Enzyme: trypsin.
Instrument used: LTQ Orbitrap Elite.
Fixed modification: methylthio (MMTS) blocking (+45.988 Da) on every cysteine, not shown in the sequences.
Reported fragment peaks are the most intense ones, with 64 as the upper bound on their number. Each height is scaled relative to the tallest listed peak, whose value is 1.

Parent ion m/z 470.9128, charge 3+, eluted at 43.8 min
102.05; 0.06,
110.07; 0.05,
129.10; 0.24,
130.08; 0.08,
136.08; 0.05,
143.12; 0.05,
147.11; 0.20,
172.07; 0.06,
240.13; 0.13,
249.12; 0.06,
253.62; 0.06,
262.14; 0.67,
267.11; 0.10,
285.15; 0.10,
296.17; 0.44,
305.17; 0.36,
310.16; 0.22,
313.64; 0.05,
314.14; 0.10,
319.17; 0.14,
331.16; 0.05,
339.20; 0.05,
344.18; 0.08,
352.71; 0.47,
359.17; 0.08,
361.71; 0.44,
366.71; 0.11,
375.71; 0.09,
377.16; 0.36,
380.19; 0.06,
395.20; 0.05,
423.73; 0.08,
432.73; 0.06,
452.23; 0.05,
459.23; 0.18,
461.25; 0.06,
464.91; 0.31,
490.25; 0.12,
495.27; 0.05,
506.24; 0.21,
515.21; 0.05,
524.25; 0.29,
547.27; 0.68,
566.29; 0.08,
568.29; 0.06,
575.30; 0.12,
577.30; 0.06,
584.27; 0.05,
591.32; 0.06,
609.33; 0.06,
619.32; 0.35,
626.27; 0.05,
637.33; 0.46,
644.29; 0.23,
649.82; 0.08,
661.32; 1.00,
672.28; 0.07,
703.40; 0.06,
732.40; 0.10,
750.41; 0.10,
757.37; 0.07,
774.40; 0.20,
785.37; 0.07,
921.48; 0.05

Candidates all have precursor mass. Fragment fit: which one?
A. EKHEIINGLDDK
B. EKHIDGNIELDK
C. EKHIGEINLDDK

EKHEIINGLDDK (A).

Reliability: firm, 99%
Identified fragments:
ion	m/z
y1 +K	147.11
y2 +D	262.14
y3 +D	377.16
y4 +L	490.25
y5 +G	547.27
y6 +N	661.32
y6++	331.16
y7 +I	774.40
y10++ +HEI	577.30
b3 +EKH	395.20
b4 +E	524.25
b5 +I	637.33
b5++	319.17
b6 +I	750.41
b6++	375.71
b7++ +N	432.73
b8 +G	921.48
b8++	461.25
b10++ +LD	575.30
y1-NH3	130.08
y6-NH3	644.29
y7-NH3	757.37
y10-H2O++	568.29
b2-H2O	240.13
b4-H2O	506.24
b4-H2O++	253.62
b5-H2O	619.32
b5-H2O++	310.16
b6-H2O	732.40
b6-H2O++	366.71
b7-H2O++	423.73
b10-H2O++	566.29
a1	102.05
precursor-H2O+++	464.91
NG internal	172.07
HE internal	267.11
HEI internal	380.19
imm H	110.07